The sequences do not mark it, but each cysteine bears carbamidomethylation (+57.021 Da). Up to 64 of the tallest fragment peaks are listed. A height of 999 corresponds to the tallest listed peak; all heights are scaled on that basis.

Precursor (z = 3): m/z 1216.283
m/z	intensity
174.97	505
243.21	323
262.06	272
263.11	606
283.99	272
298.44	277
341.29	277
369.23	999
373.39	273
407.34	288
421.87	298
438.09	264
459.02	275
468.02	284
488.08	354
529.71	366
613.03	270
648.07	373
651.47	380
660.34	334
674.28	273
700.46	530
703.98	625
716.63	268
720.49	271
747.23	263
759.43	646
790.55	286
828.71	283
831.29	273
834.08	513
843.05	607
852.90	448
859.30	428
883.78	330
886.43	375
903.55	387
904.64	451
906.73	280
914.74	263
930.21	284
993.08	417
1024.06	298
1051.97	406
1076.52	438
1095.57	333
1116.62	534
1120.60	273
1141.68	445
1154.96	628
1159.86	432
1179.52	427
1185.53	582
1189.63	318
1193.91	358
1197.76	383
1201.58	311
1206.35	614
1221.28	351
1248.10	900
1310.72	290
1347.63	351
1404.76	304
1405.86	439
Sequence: SSQ(+0.98)KELEAMALGTPAEAIEITAPEGAFASADALLSR - likely
Peaks accounted for: 174.97 -> y1 or b2, 262.06 -> y2, 373.39 -> y7++, 438.09 -> b8++, 488.08 -> y4, 674.28 -> y6 or b6, 903.55 -> y9, 914.74 -> b18++, 1076.52 -> b10, 1189.63 -> b11, 1201.58 -> y24++, 1347.63 -> b13, 1404.76 -> y14

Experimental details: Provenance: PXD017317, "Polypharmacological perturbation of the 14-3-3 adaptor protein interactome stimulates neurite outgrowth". The sample material stems from Rattus norvegicus. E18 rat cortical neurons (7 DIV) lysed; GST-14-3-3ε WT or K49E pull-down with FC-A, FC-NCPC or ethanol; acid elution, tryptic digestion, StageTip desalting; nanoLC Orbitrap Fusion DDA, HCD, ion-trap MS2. The peptides result from digestion with trypsin. Measured on Orbitrap Fusion. The fragment scans are low resolution (about ±0.5 m/z).